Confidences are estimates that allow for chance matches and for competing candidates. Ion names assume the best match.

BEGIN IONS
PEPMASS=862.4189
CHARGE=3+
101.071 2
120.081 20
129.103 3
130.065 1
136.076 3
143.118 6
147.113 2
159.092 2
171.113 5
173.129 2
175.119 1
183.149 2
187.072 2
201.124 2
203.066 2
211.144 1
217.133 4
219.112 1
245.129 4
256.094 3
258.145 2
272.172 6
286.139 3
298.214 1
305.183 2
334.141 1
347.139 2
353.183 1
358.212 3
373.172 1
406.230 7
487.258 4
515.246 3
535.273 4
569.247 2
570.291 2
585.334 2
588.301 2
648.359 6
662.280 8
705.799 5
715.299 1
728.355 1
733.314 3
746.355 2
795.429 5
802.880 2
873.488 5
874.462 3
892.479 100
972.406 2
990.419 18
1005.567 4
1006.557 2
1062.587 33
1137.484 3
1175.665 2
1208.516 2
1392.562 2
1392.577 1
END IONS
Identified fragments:
- 147.11: y1 +K
- 305.18: y3 +SA
- 406.23: y4 +T
- 535.27: y5 +E
- 648.36: y6 +L
- 795.43: y7 +F
- 892.48: y8 +P
- 1005.57: y9 +I
- 1062.59: y10 +G
- 1175.67: y11 +L
- 171.11: b2 +AV
- 286.14: b3 +D
- 515.25: b5 +TQ
- 662.28: b6 +M[+15.9949]
- 733.31: b7 +A
- 990.42: b9 +QE
- 1137.48: b10 +F
- 1208.52: b11 +A
- 129.10: y1-H2O
- 201.12: y2-NH3
- 874.46: y8-H2O
- 715.30: b7-H2O
- 972.41: b9-H2O
- 1392.58: b13-H2O
- 143.12: a2
- 258.15: a3
- 183.15: int(IP-CO)
- 187.07: int(AD)
- 203.07: int(DS)
- 211.14: int(IP)
- 217.13: int(PF-CO)
- 219.11: int(FA)
- 245.13: int(PF)
- 334.14: int(FAD)
- 347.14: int(QM[+15.9949]A)
- 358.21: int(IPF)
- 373.17: int(DSLG)
- 487.26: int(PFLE)
- 588.30: int(PFLET)
- 101.07: imm(Q)
- 120.08: imm(F)
Matches: {"AVDTQM[+15.9949]AQEFADSLGIPFLETSAK": "high"}
Mods: oxidation on M6; Elemental formula: C113H177N27O40S; Error: -0.7 ppm; Explained intensity: 86%; Bond coverage: 18 of 23; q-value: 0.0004; From protein: Small GTP-binding protein Rab1, putative (Tb08.12O16.530, D6XMQ7); Position in protein: 130-153; Species: Trypanosoma brucei

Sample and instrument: The analysed material came from Trypanosoma brucei. The sample: material: cells; time: bloodstream form. Digestion: trypsin. Measured on Q Exactive. Fragment m/z values are singly charged equivalents where a charge could be assigned, and as recorded otherwise.